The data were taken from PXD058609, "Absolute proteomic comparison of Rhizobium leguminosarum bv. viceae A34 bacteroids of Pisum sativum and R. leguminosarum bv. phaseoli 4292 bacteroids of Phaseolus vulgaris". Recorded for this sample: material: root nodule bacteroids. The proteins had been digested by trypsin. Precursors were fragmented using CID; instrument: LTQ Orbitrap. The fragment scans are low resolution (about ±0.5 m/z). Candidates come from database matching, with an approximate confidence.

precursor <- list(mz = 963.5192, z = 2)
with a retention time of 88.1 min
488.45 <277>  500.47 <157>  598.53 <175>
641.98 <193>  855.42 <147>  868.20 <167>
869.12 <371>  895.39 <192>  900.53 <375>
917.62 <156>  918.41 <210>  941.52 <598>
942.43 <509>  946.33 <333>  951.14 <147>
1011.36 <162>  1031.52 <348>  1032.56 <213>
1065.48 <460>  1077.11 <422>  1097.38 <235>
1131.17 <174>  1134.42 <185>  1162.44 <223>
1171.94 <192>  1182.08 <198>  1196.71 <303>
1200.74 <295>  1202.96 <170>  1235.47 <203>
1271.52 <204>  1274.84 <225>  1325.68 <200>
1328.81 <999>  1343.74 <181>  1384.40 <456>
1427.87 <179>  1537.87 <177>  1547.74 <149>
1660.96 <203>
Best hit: AAGADIVGAEELVEIVQGGK - very high, 99%
Chemical formula: C83H140N22O30
Theoretical neutral mass: 1925.0106 Da
Explained intensity: 30%
Cleavages seen: 10 of 19
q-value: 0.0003
Protein: Large ribosomal subunit protein uL1 (rplA, A0A3S3WDT2)
Taxon: Rhizobium leguminosarum
Observed mass: 1925.024 Da
Order not shown by the fragments: A1-I6, E11-L12, Q17-K20
Assignments:
488.45  y5+
598.53  b7+
855.42  b10+
1097.38  b12+
1196.71  b13+
1200.74  y11+
1271.52  y12+
1325.68  b14+
1328.81  y13+
1427.87  y14+
1537.87  b16+